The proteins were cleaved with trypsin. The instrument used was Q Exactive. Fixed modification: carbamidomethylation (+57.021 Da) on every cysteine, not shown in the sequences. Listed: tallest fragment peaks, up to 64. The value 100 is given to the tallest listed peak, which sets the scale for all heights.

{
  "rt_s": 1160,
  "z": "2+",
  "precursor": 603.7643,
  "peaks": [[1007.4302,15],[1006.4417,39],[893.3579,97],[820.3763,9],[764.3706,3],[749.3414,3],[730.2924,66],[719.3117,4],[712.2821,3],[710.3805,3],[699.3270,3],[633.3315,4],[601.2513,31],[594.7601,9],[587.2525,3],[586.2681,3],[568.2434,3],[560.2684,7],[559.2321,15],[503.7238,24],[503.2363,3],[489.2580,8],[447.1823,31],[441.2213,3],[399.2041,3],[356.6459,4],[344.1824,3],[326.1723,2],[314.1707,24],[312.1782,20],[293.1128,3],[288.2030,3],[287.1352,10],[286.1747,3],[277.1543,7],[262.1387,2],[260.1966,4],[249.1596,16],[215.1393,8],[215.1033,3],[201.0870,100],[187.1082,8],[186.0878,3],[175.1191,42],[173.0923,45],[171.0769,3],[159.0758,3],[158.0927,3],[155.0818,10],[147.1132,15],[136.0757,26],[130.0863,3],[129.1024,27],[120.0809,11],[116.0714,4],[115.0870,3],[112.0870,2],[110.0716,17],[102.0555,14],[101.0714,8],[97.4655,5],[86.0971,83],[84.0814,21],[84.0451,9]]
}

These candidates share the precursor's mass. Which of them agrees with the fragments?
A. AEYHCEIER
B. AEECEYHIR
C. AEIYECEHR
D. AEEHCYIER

Candidate C: AEIYECEHR.

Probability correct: 0.99
Identified fragments: 175.1191 (y1), 312.1782 (y2), 441.2213 (y3), 601.2513 (y4), 730.2924 (y5), 893.3579 (y6), 447.1823 (y6++), 1006.4417 (y7), 503.7238 (y7++), 568.2434 (y8++), 201.0870 (b2), 314.1707 (b3), 158.0927 (y1-NH3), 712.2821 (y5-H2O), 356.6459 (y5-H2O++), 173.0923 (a2), 286.1747 (a3), 594.7601 (p-H2O++), 249.1596 (IY-CO internal), 277.1543 (IY internal), 293.1128 (YE internal), 84.0451 (Imm-E-H2O), 86.0971 (Imm-L/I), 102.0555 (Imm-E), 110.0716 (Imm-H), 112.0870 (Imm-R-NH3), 136.0757 (Imm-Y)